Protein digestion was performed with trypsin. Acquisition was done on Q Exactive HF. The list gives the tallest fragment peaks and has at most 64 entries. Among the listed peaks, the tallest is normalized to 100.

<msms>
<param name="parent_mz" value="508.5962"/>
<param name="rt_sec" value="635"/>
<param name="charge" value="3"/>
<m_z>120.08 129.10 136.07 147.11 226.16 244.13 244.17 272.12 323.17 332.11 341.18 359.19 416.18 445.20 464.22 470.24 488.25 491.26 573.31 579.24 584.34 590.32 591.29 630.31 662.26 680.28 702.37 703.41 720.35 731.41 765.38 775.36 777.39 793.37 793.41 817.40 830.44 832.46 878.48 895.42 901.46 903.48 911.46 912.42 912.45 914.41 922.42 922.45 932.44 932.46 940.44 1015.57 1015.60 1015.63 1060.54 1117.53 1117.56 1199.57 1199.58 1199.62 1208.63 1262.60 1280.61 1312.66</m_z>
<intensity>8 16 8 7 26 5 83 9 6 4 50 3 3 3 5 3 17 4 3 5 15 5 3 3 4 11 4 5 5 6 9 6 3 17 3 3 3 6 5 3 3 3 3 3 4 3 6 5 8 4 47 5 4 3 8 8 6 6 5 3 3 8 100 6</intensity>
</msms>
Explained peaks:
120.08	Imm-F
129.10	y1-H2O
136.07	Imm-Y
147.11	y1
226.16	y2-H2O
244.13	int. KD
244.17	y2
341.18	y3-H2O
359.19	y3
416.18	int. GKDD
488.25	int. FPKD
579.24	b5
584.34	y5
680.28	b6
731.41	y6
775.36	b7-H2O
793.37	b7
922.42	b8-H2O
940.44	b8
1262.60	b11-H2O
1280.61	b11
First choice: YGKDDTLFPKDPK
Confidence: firm, 99%
Modified residues: none; Elemental formula: C70H106N16O22; Calculated monoisotopic mass: 1522.7668 Da; Precursor mass error: +0.0 ppm; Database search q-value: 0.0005; Residues whose order the peaks leave open: Y1-D5, P9-K10